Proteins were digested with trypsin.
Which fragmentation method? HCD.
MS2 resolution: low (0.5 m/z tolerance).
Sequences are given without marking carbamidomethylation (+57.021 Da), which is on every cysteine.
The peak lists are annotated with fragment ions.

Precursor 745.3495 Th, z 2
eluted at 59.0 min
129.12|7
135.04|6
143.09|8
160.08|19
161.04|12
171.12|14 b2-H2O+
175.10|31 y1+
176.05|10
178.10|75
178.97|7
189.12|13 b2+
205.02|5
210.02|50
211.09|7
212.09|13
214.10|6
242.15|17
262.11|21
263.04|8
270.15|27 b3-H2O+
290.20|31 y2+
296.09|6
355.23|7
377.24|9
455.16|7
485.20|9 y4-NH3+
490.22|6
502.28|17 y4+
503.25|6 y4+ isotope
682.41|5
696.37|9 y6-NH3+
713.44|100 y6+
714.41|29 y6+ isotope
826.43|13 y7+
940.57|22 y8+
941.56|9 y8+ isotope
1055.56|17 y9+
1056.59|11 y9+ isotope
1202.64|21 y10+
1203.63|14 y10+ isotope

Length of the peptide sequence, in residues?
A total of 13 residues.

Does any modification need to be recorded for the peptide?
Modifications to report: none.

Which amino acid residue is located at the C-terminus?
Arginine, symbol R.

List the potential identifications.
STVFDNLPNPDDR, probability 99%